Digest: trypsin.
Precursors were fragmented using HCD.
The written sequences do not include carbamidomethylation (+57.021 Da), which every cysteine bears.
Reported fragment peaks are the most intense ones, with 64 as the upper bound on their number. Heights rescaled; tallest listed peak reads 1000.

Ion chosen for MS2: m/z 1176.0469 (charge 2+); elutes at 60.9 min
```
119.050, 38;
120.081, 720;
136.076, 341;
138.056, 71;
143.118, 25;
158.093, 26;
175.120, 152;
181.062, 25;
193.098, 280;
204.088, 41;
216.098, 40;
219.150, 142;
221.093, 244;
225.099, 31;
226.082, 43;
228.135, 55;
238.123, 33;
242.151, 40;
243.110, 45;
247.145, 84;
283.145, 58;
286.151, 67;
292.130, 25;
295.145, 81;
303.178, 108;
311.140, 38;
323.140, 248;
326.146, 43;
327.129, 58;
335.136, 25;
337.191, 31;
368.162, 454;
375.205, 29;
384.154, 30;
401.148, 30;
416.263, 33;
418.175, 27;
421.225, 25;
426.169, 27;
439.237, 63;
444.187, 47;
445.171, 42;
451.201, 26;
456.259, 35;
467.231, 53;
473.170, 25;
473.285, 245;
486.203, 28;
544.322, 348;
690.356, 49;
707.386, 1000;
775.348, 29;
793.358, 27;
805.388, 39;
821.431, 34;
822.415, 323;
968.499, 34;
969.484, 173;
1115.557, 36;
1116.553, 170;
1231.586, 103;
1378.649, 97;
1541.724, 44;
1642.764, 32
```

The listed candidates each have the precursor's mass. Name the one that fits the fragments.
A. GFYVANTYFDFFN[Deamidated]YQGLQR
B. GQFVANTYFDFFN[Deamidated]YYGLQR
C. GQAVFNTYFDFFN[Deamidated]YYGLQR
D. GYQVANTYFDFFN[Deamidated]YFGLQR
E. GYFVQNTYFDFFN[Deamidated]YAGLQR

E.

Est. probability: 99%
Peak labels: 120.08 (imm. F) | 136.08 (imm. Y) | 158.09 (y1-NH3) | 175.12 (y1) | 193.10 (a2) | 216.10 (int(NT)) | 219.15 (int(FV-CO)) | 221.09 (b2) | 228.14 (int(VQ)) | 242.15 (int(LQ)) | 243.11 (int(QN)) | 247.15 (int(FV)) | 283.15 (int(YF-CO)) | 286.15 (y2-NH3) | 292.13 (int(YAG)) | 295.15 (int(FF)) | 303.18 (y2) | 311.14 (int(YF)) | 368.16 (b3) | 375.21 (int(FVQ)) | 416.26 (y3) | 426.17 (int(YFD)) | 439.24 (a4) | 456.26 (y4-NH3) | 467.23 (b4) | 473.29 (y4) | 544.32 (y5) | 690.36 (y6-NH3) | 707.39 (y6) | 793.36 (b7-NH3) | 805.39 (y7-NH3) | 822.42 (y7) | 969.48 (y8) | 1116.55 (y9) | 1231.59 (y10) | 1378.65 (y11) | 1541.72 (y12) | 1642.76 (y13)